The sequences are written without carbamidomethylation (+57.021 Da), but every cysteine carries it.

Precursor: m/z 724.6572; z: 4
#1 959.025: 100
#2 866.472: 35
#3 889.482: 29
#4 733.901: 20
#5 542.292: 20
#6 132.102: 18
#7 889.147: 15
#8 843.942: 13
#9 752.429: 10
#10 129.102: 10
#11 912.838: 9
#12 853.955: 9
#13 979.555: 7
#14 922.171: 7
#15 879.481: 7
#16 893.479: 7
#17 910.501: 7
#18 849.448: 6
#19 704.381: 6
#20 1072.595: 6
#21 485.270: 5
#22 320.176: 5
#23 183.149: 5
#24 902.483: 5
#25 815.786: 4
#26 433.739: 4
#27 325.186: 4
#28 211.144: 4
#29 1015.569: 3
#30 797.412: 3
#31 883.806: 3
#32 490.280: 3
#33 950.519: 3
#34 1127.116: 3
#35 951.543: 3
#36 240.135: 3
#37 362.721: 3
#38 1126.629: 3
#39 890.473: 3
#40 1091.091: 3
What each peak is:
| m/z | ion |
|---|---|
| 132.102 | y1 |
| 183.149 | int. PL-CO |
| 211.144 | int. PL |
| 240.135 | b2-H2O |
| 320.176 | b7²⁺ |
| 325.186 | int. PLN |
| 433.739 | b9²⁺ |
| 485.270 | b5 |
| 490.280 | b10²⁺ |
| 542.292 | b6 |
| 704.381 | y12²⁺ |
| 752.429 | b8 |
| 797.412 | y14²⁺ |
| 815.786 | b23³⁺ |
| 849.448 | b9-NH3 |
| 853.955 | y15²⁺ |
| 866.472 | b9 |
| 889.147 | b25³⁺ |
| 889.482 | b25³⁺+i |
| 910.501 | y16²⁺ |
| 922.171 | b26³⁺ |
| 950.519 | y17-NH3²⁺ |
| 959.025 | y17²⁺ |
| 979.555 | b10 |
| 1015.569 | y18²⁺ |
| 1072.595 | y19²⁺ |
Possible peptides:
1) KEGGLGPLNIPLLADVTRRLSEDYGVL (confidence 0.90)
Elemental formula: C129H215N35O40 | Calculated mass: 2894.5866 Da | Precursor mass error: +4.5 ppm | Explained intensity: 78% | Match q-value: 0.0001 | Source protein: Peroxiredoxin-2 (PRDX2, P32119) | Position in protein: 92-118 | Taxon: Homo sapiens | Order not fixed by the main ion series: K1-L5, A14-D15, V16-D23, Y24-G25

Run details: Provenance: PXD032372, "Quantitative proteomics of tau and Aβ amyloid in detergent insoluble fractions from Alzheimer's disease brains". Organism(s): Homo sapiens. The sample: material: frontal cortex; clinical group: Alzheimer's disease. Proteolysis was carried out with Lys-N. Which instrument and fragmentation? Orbitrap Eclipse and HCD.